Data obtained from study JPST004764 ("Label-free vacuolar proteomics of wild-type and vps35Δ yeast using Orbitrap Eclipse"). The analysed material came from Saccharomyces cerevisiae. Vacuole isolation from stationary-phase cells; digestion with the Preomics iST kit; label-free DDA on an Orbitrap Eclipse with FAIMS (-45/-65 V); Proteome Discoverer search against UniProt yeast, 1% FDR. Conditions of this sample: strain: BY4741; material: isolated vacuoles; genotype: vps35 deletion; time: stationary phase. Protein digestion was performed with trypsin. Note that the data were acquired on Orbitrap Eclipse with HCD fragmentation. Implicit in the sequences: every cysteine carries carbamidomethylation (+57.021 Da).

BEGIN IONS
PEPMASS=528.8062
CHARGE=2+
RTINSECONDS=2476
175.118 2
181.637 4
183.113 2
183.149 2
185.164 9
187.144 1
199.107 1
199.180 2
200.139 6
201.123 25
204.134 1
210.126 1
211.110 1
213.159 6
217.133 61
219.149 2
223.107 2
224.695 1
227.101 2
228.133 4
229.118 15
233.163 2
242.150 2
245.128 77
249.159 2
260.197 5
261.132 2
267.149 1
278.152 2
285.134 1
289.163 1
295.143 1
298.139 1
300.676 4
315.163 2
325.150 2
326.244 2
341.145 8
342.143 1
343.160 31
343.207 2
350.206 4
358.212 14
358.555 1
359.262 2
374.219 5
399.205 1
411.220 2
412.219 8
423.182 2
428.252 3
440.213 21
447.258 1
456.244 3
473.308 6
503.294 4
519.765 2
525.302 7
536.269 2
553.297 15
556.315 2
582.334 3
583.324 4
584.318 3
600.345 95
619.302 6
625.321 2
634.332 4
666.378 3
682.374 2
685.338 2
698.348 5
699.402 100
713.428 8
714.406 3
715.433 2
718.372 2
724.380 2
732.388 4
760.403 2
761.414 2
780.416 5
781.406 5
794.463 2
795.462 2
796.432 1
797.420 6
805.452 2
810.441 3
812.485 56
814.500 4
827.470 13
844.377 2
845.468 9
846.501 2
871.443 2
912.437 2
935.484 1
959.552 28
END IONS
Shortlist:
1. PFLPENVIK [confident]
Modified residues: none; Theoretical neutral mass: 1055.6015 Da; Bonds covered: 6 of 8; Protein: Chromatin structure-remodeling complex protein RSC8 (RSC8, P43609); Residues: 199-207; Measured neutral mass: 1055.598 Da; Stretches of unproven order: P4-E5, I8-K9
Fragment assignments:
260.197 → y_2
359.262 → y_3
473.308 → y_4
699.402 → y_6
350.206 → y_6++
812.485 → y_7
959.552 → y_8
245.128 → b_2
358.212 → b_3
698.348 → b_6
797.420 → b_7
682.374 → y_6-NH3
795.462 → y_7-NH3
217.133 → a_2
185.164 → VI-CO internal
199.107 → PE-CO internal
213.159 → VI internal
227.101 → PE internal
325.150 → ENV-H2O internal
341.145 → PEN internal
343.160 → ENV internal
440.213 → PENV internal
456.244 → ENVI internal
553.297 → PENVI internal